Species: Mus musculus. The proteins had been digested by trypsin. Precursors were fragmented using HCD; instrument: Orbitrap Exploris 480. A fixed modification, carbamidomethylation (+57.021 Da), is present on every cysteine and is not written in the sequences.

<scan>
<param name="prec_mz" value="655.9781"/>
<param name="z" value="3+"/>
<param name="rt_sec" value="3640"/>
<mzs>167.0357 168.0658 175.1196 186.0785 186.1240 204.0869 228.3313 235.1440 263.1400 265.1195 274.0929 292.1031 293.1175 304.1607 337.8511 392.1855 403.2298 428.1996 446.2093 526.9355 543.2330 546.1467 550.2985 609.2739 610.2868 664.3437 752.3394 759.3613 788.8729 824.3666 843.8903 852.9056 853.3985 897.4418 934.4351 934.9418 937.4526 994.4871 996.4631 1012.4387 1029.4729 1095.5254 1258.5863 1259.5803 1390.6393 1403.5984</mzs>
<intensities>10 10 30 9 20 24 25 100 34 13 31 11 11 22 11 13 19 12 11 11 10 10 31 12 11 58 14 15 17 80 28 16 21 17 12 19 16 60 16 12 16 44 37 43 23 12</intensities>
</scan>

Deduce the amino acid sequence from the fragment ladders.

Neutral precursor mass: 1964.912 Da, from m/z 655.9781 at charge 3+.

y ions, from the C-terminus, starting at water plus a proton (19.018):
y1 175.1196: +156.1018 = R
y2 304.1607: +129.0411 = E
y3 403.2298: +99.0691 = V
y4 550.2985: +147.0687 = F
y5 664.3437: +114.0452 = N
y6 824.3666: +160.0229 = C(+57.02)
y7 937.4526: +113.0860 = L/I
y8 994.4871: +57.0345 = G
y9 1095.5254: +101.0383 = T
y10 1258.5863: +163.0609 = Y
Delta mass, final y ion to intact peptide (MH+): 707.33 = a gap of unknown composition

b ladder as read from the N-terminus, with a proton (1.007) as the base:
b2 263.1400: +262.1327 = a gap consistent with V + Y
b3 392.1855: +129.0455 = E
b ion 1029.4729: +637.2874 = a gap of unknown composition

Given the precursor mass, the b ion at 392.1855 and the y ion at 1258.5863 break bonds that are 316.16 apart: a gap of unknown composition

The steps fix [262.1327 Da]E[316.16 Da]YTGLCNFVER, where a mass stands for residues that they leave open. Read L as L or I.

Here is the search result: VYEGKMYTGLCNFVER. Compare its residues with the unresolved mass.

VY accounts for the 262.1327 gap (calc. 262.132).
GKM accounts for the 316.16 gap (calc. 316.157).
Its calculated mass is 1964.912 Da, and the precursor gives 1964.912.

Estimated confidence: 99%
Ion assignments: 235.1440 [a2], 824.3666 [y6], 994.4871 [y8], 664.3437 [y5], 1095.5254 [y9], 1259.5803 [y10 M+1], 1258.5863 [y10], 263.1400 [b2], 550.2985 [y4], 175.1196 [y1], 843.8903 [y14-NH3 2+], 304.1607 [y2], 853.3985 [b7-H2O], 186.1240 [int(GK)], 403.2298 [y3], 937.4526 [y7], 1029.4729 [b9], 759.3613 [y12 2+], 265.1195 [int(YT)], 392.1855 [b3], 1012.4387 [b9-NH3], 446.2093 [int(EGKM)]